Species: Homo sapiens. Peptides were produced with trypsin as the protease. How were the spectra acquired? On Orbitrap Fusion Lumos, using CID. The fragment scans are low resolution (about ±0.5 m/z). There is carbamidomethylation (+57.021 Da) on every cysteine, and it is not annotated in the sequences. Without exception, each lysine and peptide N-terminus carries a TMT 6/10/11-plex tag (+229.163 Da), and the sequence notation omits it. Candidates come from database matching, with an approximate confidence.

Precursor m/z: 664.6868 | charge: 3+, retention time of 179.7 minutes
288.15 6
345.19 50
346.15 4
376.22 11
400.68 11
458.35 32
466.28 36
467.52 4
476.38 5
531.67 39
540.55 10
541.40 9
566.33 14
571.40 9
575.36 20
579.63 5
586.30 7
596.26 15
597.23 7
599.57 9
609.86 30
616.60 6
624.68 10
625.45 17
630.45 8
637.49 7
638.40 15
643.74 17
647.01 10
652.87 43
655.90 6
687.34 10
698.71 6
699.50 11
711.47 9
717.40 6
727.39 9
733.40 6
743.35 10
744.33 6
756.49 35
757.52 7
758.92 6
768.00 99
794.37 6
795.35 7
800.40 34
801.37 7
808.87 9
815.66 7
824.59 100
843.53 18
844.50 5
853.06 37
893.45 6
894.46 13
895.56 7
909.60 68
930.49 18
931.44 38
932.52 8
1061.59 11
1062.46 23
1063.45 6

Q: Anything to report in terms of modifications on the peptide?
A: The answer is no.

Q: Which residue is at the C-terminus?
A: Arginine, symbol R.

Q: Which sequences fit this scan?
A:
  EDVNLMMSSGQILGIR [near certain, 99%]

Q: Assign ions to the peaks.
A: 288.15 y2; 345.19 y3; 400.68 b5^2+; 458.35 y4; 531.67 y10^2+; 566.33 b8-H2O^2+; 571.40 y5; 575.36 b8^2+; 609.86 b9-H2O^2+; 638.40 b10-H2O^2+; 687.34 b4; 699.50 y6; 711.47 b11^2+; 756.49 y7; 757.52 y7 13C; 758.92 b12-H2O^2+; 768.00 b12^2+; 800.40 b5; 801.37 b5 13C; 824.59 b13^2+; 843.53 y8; 844.50 y8 13C; 853.06 b14^2+; 909.60 b15^2+; 930.49 y9; 931.44 b6; 932.52 b6 13C; 1061.59 y10; 1062.46 b7; 1063.45 b7 13C

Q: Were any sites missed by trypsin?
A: Missed sites: 0.

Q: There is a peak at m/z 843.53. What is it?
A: Assignment for m/z 843.53: y8, i.e. the last 8 residues (SGQILGIR), charge 1+.